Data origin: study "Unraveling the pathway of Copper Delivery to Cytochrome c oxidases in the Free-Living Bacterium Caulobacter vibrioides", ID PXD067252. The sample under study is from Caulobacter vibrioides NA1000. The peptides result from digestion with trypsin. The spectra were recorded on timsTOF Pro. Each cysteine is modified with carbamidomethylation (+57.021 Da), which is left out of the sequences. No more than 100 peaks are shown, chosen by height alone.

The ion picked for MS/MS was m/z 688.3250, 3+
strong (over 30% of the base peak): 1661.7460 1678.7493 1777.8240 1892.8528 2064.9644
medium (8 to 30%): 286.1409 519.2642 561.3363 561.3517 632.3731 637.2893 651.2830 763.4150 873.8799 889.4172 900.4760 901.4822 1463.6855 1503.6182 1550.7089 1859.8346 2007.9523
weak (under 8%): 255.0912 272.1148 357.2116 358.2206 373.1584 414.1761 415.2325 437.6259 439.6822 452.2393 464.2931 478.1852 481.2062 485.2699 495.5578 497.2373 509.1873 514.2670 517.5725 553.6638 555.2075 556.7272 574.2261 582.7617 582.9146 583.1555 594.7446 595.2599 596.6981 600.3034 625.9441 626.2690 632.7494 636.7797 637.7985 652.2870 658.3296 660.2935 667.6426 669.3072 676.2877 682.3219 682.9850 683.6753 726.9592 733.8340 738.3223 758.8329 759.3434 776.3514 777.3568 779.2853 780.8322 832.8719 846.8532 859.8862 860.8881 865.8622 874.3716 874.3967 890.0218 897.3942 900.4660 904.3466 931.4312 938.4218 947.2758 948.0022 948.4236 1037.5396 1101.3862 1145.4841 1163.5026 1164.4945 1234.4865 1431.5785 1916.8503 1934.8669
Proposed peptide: GIDVQSHCEHHMAPFLGK (0.99)
Modifications: only the fixed ones | Formula: C89H135N27O26S2 | Calculated mass: 2061.9513 Da | Error: +0.9 ppm | Matched intensity: 51% | Bond coverage: 15 of 17 | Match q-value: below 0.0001 | From protein: GTP cyclohydrolase 1 (folE, Q9AAY3) | Residues: 96-113 | Organism: Caulobacter vibrioides | Neutral mass: 2061.953 Da | Order not fixed by the main ion series: G1-I2, H7-C8
Labelled peaks: {"464.2931": "y4", "561.3363": "y5", "632.3731": "y6", "763.4150": "y7", "900.4760": "y8", "1037.5396": "y9", "519.2642": "y9++", "1463.6855": "y12", "1550.7089": "y13", "1678.7493": "y14", "1777.8240": "y15", "889.4172": "y15++", "1892.8528": "y16", "286.1409": "b3", "600.3034": "b6", "897.3942": "b8", "1163.5026": "b10", "1431.5785": "b12", "873.8799": "b15++", "1859.8346": "b16", "1916.8503": "b17", "1661.7460": "y14-NH3", "938.4218": "y16-NH3++", "1145.4841": "b10-H2O", "682.3219": "p-H2O+++", "415.2325": "PFLG internal", "901.4822": "y8 M+1"}